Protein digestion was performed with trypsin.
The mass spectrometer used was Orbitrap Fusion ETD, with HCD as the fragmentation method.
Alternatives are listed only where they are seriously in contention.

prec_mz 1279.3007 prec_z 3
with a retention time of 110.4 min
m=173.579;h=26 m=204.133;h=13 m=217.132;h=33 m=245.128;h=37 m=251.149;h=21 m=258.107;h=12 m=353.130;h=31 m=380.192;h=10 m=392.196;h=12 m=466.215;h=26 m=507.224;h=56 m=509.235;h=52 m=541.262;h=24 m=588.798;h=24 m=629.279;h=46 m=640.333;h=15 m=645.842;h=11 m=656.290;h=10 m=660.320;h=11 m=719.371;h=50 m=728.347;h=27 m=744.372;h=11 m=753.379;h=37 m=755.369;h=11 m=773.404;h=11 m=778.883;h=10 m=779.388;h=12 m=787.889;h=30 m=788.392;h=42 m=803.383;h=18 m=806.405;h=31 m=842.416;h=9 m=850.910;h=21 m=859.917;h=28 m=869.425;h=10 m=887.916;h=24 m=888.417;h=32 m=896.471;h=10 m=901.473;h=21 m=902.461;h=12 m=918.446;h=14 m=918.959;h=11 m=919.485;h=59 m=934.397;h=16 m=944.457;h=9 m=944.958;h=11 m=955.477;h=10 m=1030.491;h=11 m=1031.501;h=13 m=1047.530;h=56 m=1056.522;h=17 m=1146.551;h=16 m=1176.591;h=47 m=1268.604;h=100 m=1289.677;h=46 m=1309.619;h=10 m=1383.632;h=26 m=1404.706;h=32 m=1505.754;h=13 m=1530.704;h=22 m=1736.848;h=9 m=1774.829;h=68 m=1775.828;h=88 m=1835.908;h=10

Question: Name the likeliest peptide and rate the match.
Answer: HLEEPLSLQELDTSSGVLLPFFDPDTNIVYLC[Methylthio]GK (confidence 99%)

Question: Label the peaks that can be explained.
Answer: 204.133 y2, 217.132 int PF-CO, 245.128 int PF, 251.149 b2, 258.107 int QE, 353.130 y3, 380.192 b3, 392.196 int PFF, 466.215 y4, 507.224 int PFFD, 509.235 b4, 541.262 int PDTNI, 588.798 b10++, 629.279 y5, 640.333 int PDTNIV, 719.371 b6, 728.347 y6, 744.372 b13-H2O++, 753.379 b13++, 787.889 b14-H2O++, 788.392 b7-H2O, 806.405 b7, 859.917 b16-H2O++, 887.916 y15++, 888.417 y15++ 13C, 901.473 b8-H2O, 918.446 b17++, 919.485 b8, 944.457 y16++, 944.958 y16++ 13C, 955.477 y8, 1047.530 b9, 1056.522 y9, 1176.591 b10, 1268.604 y11, 1289.677 b11, 1383.632 y12, 1404.706 b12, 1505.754 b13, 1530.704 y13, 1736.848 b16, 1774.829 y15, 1775.828 y15 13C, 1835.908 b17

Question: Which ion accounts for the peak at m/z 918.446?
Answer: The peak at m/z 918.446 belongs to b17++, i.e. the first 17 residues (HLEEPLSLQELDTSSGV), charge 2+.

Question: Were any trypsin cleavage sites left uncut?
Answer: No missed sites.

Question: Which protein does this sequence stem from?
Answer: Coronin-1A (Coro1a, O89053), residues 254 to 287.